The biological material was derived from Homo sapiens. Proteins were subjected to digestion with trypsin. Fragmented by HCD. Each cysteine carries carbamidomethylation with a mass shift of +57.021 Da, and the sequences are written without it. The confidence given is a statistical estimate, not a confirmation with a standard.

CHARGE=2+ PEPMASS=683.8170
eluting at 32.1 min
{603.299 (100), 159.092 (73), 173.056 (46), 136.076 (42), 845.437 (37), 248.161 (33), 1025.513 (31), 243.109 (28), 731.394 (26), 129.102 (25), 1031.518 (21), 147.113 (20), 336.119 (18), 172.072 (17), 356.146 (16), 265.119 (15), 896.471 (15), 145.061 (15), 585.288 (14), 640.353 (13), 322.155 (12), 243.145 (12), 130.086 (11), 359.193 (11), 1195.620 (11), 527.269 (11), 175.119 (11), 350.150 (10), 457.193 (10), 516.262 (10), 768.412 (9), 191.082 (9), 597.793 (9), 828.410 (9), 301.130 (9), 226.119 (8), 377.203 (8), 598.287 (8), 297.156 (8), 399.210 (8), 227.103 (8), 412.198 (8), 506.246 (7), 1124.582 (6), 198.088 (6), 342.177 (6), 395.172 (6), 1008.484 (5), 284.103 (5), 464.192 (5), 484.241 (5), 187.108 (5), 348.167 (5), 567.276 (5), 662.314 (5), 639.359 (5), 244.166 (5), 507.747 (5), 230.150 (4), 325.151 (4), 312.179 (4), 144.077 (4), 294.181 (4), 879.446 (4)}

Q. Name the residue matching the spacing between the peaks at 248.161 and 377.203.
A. The peaks are 129.042 apart, matching glutamate (E) with residue mass 129.043.

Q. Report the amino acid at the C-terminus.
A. Residue: lysine (K).

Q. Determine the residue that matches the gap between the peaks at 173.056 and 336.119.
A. The distance between the peaks is 163.063, which fits the residue mass of tyrosine (Y), 163.063.

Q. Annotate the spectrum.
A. y1 at 147.113 | y2 at 248.161 | y3 at 377.203 | y4 at 506.246 | y5 at 603.299 | y6 at 731.394 | y7 at 845.437 | y8 at 1031.518 | y8++ at 516.262 | y9++ at 597.793 | b1 at 173.056 | b2 at 336.119 | y1-H2O at 129.102 | y1-NH3 at 130.086 | y2-H2O at 230.150 | y3-H2O at 359.193 | y5-H2O at 585.288 | y7-NH3 at 828.410 | y8-NH3++ at 507.747 | a1 at 145.061 | int. PE at 227.103 | int. NK at 243.145 | int. WN at 301.130 | int. YW-CO at 322.155 | int. YW at 350.150 | int. PEE at 356.146 | int. PEET at 457.193 | int. YWN at 464.192 | int. KPEE at 484.241 | Y immonium at 136.076 | W immonium at 159.092

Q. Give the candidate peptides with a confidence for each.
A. [+43.0058]-EYWNKPEETK
Assignment confidence: near certain, 99%

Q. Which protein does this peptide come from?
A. Malonate--CoA ligase ACSF3, mitochondrial (ACSF3, Q4G176), residues 435 to 444.

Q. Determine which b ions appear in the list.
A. b1 and b2.

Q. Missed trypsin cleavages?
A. Missed cleavages: none.